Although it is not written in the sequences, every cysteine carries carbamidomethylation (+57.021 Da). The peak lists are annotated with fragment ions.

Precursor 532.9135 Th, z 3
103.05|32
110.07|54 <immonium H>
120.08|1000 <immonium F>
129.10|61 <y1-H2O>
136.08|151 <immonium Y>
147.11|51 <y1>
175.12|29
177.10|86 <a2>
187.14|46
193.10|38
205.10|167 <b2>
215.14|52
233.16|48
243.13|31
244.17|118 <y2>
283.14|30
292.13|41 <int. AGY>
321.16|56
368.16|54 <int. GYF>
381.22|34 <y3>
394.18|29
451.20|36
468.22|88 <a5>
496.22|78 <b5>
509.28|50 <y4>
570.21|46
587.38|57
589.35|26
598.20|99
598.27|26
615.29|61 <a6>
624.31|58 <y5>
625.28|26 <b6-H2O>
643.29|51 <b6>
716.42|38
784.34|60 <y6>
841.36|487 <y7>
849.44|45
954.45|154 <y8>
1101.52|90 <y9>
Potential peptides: {"FGAGYFIGCDQHPK": "very strong, 99%"}
Calculated mass: 1595.7191 Da
Bond coverage: 10 of 13
Precursor neutral mass: 1595.719 Da
Stretches of unproven order: F1-G2, A3-Y5

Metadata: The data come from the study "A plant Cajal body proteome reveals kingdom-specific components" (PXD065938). Biological source: Nicotiana benthamiana. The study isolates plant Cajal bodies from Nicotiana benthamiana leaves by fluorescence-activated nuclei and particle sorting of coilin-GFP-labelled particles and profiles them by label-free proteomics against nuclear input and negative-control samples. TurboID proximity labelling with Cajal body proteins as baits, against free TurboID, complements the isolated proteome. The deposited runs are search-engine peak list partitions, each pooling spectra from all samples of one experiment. Experimental condition: material: leaf; extract: streptavidin-enriched biotinylated proteins; treatment: biotin labelling; method: Q Exactive HF, top7; pooled peak list. Proteins were proteolysed with trypsin. These are deconvoluted peaks, so an ion of higher charge, the precursor included, can appear at its 1+ m/z.